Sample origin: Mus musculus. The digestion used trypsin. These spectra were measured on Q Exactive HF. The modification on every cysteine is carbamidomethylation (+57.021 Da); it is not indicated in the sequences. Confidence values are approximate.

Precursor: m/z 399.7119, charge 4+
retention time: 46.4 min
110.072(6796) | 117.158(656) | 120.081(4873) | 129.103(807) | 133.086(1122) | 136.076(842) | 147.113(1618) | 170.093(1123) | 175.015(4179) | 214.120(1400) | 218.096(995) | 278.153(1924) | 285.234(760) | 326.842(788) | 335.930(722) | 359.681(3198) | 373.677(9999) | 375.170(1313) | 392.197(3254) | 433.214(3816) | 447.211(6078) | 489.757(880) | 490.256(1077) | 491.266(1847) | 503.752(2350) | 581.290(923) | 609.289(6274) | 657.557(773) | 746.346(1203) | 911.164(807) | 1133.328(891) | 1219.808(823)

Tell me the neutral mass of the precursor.
1594.818 Da; that is (m/z − 1.00728) times 4.

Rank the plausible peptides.
REWHHFLVVNMK (confidence 99%)

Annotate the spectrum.
110.072 is immonium H, 120.081 is immonium F, 129.103 is y1-H2O, 147.113 is y1, 214.120 is internal VN, 278.153 is y2, 373.677 is b5++, 375.170 is y3-NH3, 392.197 is y3, 447.211 is b6++, 491.266 is y4, 503.752 is b7++, 581.290 is a4, 609.289 is b4, 746.346 is b5

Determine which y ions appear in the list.
y1, y2, y3 and y4.

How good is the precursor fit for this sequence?
The calculated value is m/z 399.7120, and the resulting error is -0.4 ppm.

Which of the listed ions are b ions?
b4, b5, b6 and b7.